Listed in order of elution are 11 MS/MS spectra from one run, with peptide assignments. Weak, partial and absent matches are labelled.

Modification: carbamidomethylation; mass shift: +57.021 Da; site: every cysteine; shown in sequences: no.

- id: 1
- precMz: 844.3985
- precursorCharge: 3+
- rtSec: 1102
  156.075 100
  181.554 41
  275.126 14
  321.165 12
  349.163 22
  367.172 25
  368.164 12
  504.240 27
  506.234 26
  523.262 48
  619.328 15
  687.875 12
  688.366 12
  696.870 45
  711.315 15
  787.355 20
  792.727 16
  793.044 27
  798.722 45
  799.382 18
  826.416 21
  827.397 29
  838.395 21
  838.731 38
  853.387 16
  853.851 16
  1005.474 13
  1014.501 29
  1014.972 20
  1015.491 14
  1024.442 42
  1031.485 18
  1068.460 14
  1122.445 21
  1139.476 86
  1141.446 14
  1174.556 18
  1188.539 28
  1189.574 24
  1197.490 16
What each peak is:
156.075 → y1 +H
504.240 → y5
826.416 → y8 +PPK
696.870 → y13 2+
523.262 → b5
1024.442 → b10
1139.476 → b11 +D
711.315 → b14 2+ +GPQ
853.387 → b16 2+ +QR
1014.501 → b19 2+ +PPK
275.126 → y2-H2O
688.366 → y13-NH3 2+
506.234 → b5-NH3
1122.445 → b11-NH3
1005.474 → b19-H2O 2+
838.395 → prec-H2O 3+
838.731 → prec-NH3 3+
349.163 → int PGGH
Call: RPPGDSGNQDDGPQQRPPKPGGHH
Match confidence: highly likely
Could also be: -
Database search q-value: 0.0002
Residues whose order the peaks leave open: R1-D5, S6-D10, G12-Q14, Q15-R16, P17-K19, P20-H23

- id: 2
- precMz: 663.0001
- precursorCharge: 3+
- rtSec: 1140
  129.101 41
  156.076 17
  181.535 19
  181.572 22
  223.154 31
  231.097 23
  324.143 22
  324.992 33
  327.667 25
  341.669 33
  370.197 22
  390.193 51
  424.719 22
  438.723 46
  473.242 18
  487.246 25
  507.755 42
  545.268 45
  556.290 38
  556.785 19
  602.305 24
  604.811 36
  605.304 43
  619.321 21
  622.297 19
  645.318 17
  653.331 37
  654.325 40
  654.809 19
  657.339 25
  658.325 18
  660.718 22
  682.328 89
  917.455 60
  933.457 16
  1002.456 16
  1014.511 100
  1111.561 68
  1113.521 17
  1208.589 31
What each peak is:
917.455 → y7
1014.511 → y8 +P
507.755 → y8 2+
1111.561 → y9 +P
556.290 → y9 2+
604.811 → y10 2+ +P
653.331 → y11 2+ +P
545.268 → b5
682.328 → b6 +H
341.669 → b6 2+
390.193 → b7 2+ +P
438.723 → b8 2+ +P
487.246 → b9 2+ +P
Call: GGHHRHPPPPPFQNQQR
Match confidence: highly likely
Could also be: -
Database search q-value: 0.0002
Residues whose order the peaks leave open: G1-R5, P11-R17

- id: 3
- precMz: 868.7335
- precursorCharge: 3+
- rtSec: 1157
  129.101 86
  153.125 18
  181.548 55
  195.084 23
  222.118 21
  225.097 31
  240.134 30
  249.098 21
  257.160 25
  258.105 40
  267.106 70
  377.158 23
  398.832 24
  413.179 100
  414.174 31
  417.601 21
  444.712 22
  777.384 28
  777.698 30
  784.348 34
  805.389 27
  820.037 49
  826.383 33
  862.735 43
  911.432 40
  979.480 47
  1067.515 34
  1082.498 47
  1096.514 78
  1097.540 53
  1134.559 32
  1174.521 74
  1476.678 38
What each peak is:
413.179 → y3 +HEQ
1134.559 → y10
1476.678 → y14
1174.521 → y22 2+
257.160 → b2 +KQ
784.348 → b7
1096.514 → b21 2+
258.105 → y2-H2O
267.106 → y4-NH3 2+
240.134 → b2-NH3
862.735 → prec-H2O 3+
225.097 → int SH
Call: KQSESSHGWTGPSTGVRQGSHHEQ
Match confidence: about even
Could also be: -

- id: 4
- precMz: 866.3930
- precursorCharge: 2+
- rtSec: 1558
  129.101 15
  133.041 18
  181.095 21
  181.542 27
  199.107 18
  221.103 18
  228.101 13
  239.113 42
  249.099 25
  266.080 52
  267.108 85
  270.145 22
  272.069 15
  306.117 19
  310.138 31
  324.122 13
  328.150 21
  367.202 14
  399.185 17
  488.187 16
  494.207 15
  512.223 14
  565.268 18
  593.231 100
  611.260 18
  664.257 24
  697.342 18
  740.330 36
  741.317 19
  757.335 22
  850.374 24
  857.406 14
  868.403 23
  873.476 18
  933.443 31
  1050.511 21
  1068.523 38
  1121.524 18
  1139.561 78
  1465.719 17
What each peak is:
266.080 → y2 +CS
593.231 → y5 +PTE
664.257 → y6 +A
1121.524 → y10
267.108 → b2 +HE
740.330 → b7
868.403 → b8 +K
1068.523 → b10 +TV
1139.561 → b11 +A
249.099 → b2-H2O
306.117 → b3-H2O
494.207 → b5-H2O
1050.511 → b10-H2O
239.113 → a2
857.406 → prec-H2O 2+
181.095 → int PT-H2O
199.107 → int PT
270.145 → int APT
310.138 → int PTE-H2O
328.150 → int PTE
399.185 → int APTE
133.041 → imm C(cam)
Call: HEGSTVEKTVAPTECS
Match confidence: highly likely
Could also be: -
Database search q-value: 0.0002
Residues whose order the peaks leave open: H1-E2, G3-V6, T9-V10, P12-E14, C15-S16

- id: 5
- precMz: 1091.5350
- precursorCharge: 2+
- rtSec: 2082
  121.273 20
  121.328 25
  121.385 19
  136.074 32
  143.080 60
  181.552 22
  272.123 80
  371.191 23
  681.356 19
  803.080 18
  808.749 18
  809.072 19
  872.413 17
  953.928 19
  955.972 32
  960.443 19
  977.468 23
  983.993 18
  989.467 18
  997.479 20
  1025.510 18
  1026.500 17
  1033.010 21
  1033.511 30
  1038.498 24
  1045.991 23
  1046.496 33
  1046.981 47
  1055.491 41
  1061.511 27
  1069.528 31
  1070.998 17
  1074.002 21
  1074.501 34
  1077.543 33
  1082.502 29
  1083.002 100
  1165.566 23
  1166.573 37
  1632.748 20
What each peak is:
1077.543 → y9
681.356 → y11 2+ +RQ
955.972 → y16 2+
143.080 → b2 +AA
272.123 → b3 +E
371.191 → b4 +V
977.468 → b9
997.479 → b17 2+
960.443 → b9-NH3
1038.498 → b18-NH3 2+
136.074 → imm Y
Call: AAEVYGTERQPRTHYYAVA
Match confidence: highly likely
Could also be: -
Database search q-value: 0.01
Residues whose order the peaks leave open: Y5-E8, P11-A17, V18-A19

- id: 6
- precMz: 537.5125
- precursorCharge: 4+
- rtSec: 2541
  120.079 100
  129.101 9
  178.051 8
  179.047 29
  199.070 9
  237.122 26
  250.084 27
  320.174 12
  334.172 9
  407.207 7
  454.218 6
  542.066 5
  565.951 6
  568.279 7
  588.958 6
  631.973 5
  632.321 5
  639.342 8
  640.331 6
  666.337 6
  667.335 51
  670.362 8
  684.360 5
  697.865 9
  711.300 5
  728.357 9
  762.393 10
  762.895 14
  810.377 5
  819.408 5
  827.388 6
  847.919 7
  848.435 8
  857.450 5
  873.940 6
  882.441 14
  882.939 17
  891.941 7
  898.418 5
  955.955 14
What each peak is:
237.122 → y2 +FA
454.218 → b4
667.335 → b7 +GGV
334.172 → b7 2+
697.865 → b14 2+
762.393 → b15 2+ +E
819.408 → b16 2+ +N
847.919 → b17 2+ +G
955.955 → b19 2+ +SE
810.377 → y16-NH3 2+
632.321 → b13-H2O 2+
882.441 → b18-H2O 2+
120.079 → imm F
762.895 → b15 2+ isotope
882.939 → b18-H2O 2+ isotope
Call: KGMHGGVPGGKQFIENGSEFA
Match confidence: highly likely
Could also be: -
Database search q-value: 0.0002
Residues whose order the peaks leave open: K1-H4, G5-V7, P8-I14, S18-E19, F20-A21

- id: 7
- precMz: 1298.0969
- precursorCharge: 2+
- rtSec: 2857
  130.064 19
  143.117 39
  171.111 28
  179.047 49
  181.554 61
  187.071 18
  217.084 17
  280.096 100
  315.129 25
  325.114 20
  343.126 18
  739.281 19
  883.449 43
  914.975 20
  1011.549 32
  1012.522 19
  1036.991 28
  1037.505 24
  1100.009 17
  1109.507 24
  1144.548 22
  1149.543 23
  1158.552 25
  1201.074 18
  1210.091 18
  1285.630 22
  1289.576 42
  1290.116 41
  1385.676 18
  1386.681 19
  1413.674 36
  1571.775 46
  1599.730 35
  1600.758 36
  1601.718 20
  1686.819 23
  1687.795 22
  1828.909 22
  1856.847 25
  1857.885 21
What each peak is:
179.047 → y1 +C
280.096 → y2 +T
739.281 → y7
171.111 → b2 +AV
883.449 → b8
1011.549 → b9 +K
1285.630 → b11 +CN
1413.674 → b12 +Q
1599.730 → b13 +W
1686.819 → b14 +S
1036.991 → b18 2+
1158.552 → b21 2+ +GSV
1100.009 → b20-H2O 2+
1149.543 → b21-H2O 2+
143.117 → a2
1571.775 → a13
1289.576 → prec-NH3 2+
187.071 → int GE
315.129 → int GEQ
Call: AVGEQELRKCNQWSGLSEGSVTC
Match confidence: highly likely
Could also be: -
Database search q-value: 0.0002
Residues whose order the peaks leave open: A1-V2, G3-R8, C10-N11, G15-L16, S17-E18, G19-V21

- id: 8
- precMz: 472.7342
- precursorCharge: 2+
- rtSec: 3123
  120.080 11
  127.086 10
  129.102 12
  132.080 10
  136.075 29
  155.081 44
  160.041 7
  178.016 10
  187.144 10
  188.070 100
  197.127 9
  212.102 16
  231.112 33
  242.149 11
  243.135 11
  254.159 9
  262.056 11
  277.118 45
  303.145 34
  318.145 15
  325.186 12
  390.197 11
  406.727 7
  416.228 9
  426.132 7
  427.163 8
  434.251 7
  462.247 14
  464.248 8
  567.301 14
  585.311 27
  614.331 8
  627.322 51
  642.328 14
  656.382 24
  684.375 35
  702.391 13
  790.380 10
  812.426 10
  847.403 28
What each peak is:
303.145 → y2 +HF
416.228 → y3 +L
627.322 → y5 +PN
790.380 → y6 +Y
847.403 → y7 +G
155.081 → b2 +PG
318.145 → b3 +Y
642.328 → b6 +PNL
390.197 → b7 2+ +H
127.086 → a2
614.331 → a6
325.186 → int PNL
462.247 → int PNLH
120.080 → imm F
136.075 → imm Y
Call: PGYPNLHF
Match confidence: almost certain
Could also be: -
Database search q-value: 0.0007
Residues whose order the peaks leave open: P4-N5

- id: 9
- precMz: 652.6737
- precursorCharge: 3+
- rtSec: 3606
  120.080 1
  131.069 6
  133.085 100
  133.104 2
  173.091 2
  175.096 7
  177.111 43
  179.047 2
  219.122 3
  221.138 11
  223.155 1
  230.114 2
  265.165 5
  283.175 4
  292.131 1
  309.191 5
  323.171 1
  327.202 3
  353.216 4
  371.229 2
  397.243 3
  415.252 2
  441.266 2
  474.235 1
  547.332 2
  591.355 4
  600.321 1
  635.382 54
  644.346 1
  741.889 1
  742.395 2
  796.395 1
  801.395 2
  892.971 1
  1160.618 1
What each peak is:
173.091 → y2 +PG
230.114 → y3 +G
474.235 → y5 +PF
796.395 → y8 +PPQ
1160.618 → b12
741.889 → b15 2+ +PPQ
892.971 → y18-NH3 2+
120.080 → imm F
742.395 → b15 2+ isotope
Call: GPRGPYPPGPLAPPQPFGPG
Match confidence: about even
Could also be: -

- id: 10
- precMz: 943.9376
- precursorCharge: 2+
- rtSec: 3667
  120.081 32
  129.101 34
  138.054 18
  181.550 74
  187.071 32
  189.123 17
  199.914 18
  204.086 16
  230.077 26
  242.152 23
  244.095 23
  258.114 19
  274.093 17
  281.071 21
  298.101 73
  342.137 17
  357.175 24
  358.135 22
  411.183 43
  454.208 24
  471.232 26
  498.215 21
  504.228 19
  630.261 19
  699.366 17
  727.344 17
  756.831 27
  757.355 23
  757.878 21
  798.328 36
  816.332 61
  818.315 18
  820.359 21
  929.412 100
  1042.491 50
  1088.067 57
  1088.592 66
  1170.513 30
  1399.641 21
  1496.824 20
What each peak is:
189.123 → y2 +AV
298.101 → b2 +CH
411.183 → b3 +L
498.215 → b4 +S
816.332 → b7 +CSA
929.412 → b8 +L
1042.491 → b9 +L
1399.641 → b12 +QDN
357.175 → y4-H2O
Call: CHLSCSALLQDNIADAV
Match confidence: highly likely
Could also be: -
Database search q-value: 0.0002
Residues whose order the peaks leave open: C1-H2, C5-A7, Q10-N12, I13-D15, A16-V17

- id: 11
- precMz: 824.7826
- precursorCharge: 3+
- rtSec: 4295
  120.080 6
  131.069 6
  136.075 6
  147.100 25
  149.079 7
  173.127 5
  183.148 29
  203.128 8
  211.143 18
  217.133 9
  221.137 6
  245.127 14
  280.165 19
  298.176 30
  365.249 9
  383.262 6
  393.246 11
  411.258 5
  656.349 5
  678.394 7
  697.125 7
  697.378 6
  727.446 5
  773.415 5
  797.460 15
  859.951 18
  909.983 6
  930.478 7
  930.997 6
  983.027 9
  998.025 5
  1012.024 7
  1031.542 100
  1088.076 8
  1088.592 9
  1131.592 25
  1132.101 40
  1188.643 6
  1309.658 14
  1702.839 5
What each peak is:
1309.658 → y12
859.951 → y16 2+
983.027 → y18 2+ +FV
1031.542 → y19 2+ +P
1088.076 → y20 2+ +L
1131.592 → y21 2+ +S
211.143 → b2 +PL
298.176 → b3 +S
411.258 → b4 +L
280.165 → b3-H2O
393.246 → b4-H2O
183.148 → a2
383.262 → a4
217.133 → int PF-CO
245.127 → int PF
120.080 → imm F
1132.101 → y21 2+ isotope
Call: PLSLPFVPGRVPPSSFSRFSQAV
Match confidence: highly likely
Could also be: -
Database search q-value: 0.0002
Residues whose order the peaks leave open: P1-L2, F6-V7, P8-V11, P12-V23

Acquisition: Sample source (organism): Homo sapiens. Endogenous (native) tear fluid peptides were profiled to characterise circulating O-glycopeptides and how O-glycan proximity affects proteolytic cleavage. Tear fluid from two individual donors and one pooled sample was analysed label-free without enzymatic digestion. Conditions of this sample: material: tear fluid; extract: endogenous peptides (10 kDa filtrate). The peptides were analyzed without enzymatic digestion. Measured on Orbitrap Eclipse (HCD).